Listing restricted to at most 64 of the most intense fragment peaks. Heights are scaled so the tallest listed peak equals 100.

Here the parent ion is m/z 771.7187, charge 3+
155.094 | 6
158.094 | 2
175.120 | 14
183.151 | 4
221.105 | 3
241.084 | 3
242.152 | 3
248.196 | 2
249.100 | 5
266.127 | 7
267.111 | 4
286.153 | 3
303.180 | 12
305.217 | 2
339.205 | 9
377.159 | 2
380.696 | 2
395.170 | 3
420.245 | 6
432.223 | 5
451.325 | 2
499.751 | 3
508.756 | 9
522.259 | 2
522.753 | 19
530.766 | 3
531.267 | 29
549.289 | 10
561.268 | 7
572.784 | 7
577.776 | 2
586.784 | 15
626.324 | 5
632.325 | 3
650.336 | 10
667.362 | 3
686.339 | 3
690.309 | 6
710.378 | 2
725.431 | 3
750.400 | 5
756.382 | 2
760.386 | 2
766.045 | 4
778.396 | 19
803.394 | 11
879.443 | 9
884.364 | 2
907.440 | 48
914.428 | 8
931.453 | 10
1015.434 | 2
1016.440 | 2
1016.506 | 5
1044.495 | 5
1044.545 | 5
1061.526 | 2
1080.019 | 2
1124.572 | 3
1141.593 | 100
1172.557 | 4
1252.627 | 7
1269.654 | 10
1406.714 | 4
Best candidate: (tmtpro)-DETQEHQPLQLEEEQR - 99%
Modified residues: a TMTpro tag on the N-terminus | Chemical formula: C90[13C]7H154N26[15N]2O37 | Error: +5.9 ppm | Share of listed intensity explained: 81% | Backbone bonds with an ion: 15 of 15 | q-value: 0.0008 | Protein match: Kinesin-like protein KIFC2 (Kifc2, O08672) | Position in protein: 178-193 | Protein's organism: Mus musculus | Residues the ladder does not order: none
Labelled peaks:
158.094	y1-NH3
175.120	y1
242.152	internal-LQ
249.100	internal-EH-H2O
266.127	internal-HQ
267.111	internal-EH
286.153	y2-NH3
303.180	y2
305.217	intact tag
339.205	internal-QPL
377.159	internal-QEH-H2O
395.170	internal-QEH
420.245	b1
432.223	y3
522.753	b6++
549.289	b2
561.268	y4
577.776	b7-H2O++
586.784	b7++
626.324	y10-H2O++
632.325	b3-H2O
650.336	b3
690.309	y5
710.378	internal-PLQLEE
750.400	a4
760.386	b4-H2O
766.045	p-NH3+++
778.396	b4
803.394	y6
879.443	a5
907.440	b5
914.428	y7-NH3
931.453	y7
1016.506	a6
1044.495	b6
1044.545	y8
1124.572	y9-NH3
1141.593	y9
1172.557	b7
1252.627	y10-NH3
1269.654	y10
1406.714	y11

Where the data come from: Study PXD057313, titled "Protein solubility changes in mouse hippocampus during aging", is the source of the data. Organism: Mus musculus. Sample details: run type: fraction series; material: hippocampus; fraction: 9. Enzyme used for proteolysis: trypsin. Run on Orbitrap Exploris 480, fragmented with HCD.